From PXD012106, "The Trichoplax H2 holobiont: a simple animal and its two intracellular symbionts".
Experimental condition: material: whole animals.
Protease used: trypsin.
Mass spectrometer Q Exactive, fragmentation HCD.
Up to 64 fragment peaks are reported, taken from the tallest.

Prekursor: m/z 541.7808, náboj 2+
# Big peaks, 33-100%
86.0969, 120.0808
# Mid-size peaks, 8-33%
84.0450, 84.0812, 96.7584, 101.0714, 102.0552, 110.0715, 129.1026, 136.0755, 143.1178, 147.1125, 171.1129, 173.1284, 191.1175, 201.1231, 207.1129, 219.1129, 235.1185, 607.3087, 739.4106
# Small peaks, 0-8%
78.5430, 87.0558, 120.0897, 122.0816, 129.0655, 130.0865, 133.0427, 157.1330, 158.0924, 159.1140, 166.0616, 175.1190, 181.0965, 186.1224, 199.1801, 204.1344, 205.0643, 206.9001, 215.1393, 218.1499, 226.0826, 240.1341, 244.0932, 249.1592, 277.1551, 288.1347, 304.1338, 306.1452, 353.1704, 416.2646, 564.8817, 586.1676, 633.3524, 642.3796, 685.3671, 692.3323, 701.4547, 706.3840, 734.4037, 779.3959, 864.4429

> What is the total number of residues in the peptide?
Peptide length = 10 residues.

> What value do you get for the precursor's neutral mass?
Take the m/z, subtract 1.00728, multiply what remains by 2, and you get 1081.547 Da.

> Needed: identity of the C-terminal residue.
It is lysine (K).

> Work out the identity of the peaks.
- 147.1125: y1 +K
- 218.1499: y2 +A
- 607.3087: y5 +LEM[+15.9949]
- 706.3840: y6 +V
- 864.4429: y8 +SA
- 219.1129: b2 +AF
- 306.1452: b3 +S
- 129.1026: y1-H2O
- 130.0865: y1-NH3
- 201.1231: y2-NH3
- 642.3796: y6-CH4SO
- 288.1347: b3-H2O
- 191.1175: a2
- 143.1178: internal AV-CO
- 171.1129: internal AV
- 84.0450: Imm-E-H2O
- 84.0812: Imm-K-NH3
- 86.0969: Imm-L/I
- 102.0552: Imm-E
- 120.0808: Imm-F

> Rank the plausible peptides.
AFSAVLEM[+15.9949]AK [99%]